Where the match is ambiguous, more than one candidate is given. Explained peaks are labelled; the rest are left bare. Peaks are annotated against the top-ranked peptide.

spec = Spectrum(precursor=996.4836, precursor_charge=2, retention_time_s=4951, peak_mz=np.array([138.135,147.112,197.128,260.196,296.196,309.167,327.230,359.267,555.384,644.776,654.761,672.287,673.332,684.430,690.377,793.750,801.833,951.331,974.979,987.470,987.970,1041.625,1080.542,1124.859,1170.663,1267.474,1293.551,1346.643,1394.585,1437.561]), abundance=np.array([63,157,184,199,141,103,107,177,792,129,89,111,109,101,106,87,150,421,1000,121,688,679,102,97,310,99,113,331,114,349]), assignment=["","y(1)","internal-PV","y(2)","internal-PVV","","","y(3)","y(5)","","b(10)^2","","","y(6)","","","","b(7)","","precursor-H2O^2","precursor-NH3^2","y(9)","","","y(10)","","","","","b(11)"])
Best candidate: (+43.01)-SQDC(+57.02)C(+57.02)KEPIFEPVVLK
Chance of being right: 90%
Alternatives: none
Mods: carbamylation on the N-terminus, carbamidomethylation on C4 and carbamidomethylation on C5; Calculated mass: 1990.9492 Da; Intensity explained: 61%; Cleavages seen: 7 of 15; Protein match: Autism susceptibility gene 2 protein (AUTS2, Q8WXX7); Position in protein: 281-296; Taxon: Homo sapiens

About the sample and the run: Sampled organism(s): Homo sapiens. Conditions of this sample: strain: U2OS; extract: His10-SUMO-2 conjugate purification (denaturing). The digest was prepared with trypsin. Method used for fragmentation: HCD.